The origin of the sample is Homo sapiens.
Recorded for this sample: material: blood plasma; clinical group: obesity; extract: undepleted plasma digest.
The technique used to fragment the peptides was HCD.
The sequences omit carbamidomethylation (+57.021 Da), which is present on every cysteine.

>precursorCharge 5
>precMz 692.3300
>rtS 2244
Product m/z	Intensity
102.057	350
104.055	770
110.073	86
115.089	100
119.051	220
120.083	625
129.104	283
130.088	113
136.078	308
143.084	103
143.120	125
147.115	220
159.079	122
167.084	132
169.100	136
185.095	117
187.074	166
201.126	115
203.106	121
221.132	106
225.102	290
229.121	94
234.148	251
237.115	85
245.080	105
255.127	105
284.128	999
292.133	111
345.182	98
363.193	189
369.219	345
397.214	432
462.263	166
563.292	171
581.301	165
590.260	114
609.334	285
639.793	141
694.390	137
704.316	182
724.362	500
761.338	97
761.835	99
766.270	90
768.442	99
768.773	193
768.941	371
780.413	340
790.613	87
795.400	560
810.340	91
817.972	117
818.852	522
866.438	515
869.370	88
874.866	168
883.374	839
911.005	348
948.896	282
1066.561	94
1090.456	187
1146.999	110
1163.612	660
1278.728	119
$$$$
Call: LLEKSHCIAEVENDEMPADLPSLAADFVESK
How sure: highly likely
PTMs: only the fixed ones; Calculated monoisotopic mass: 3456.6429 Da; Precursor mass error: -8.5 ppm; Share of listed intensity explained: 52%; Source protein: Albumin (ALB, P02768); Protein's organism: Homo sapiens; Precursor neutral mass: 3456.614 Da; Order not fixed by the main ion series: L1-M16, P17-L20, S22-L23
Assignments: imm(E) (102.057); imm(M) (104.055); imm(H) (110.073); imm(F) (120.083); y1-H2O (129.104); y1-NH3 (130.088); y1 (147.115); y2 (234.148); int PAD (284.128); y3-H2O (345.182); y3 (363.193); int PSLA (369.219); int PADL (397.214); y4 (462.263); int PADLPS (581.301); y5 (609.334); y6 (724.362); y15++ (780.413); y7 (795.400); y8 (866.438); y10 (1066.561); y11 (1163.612)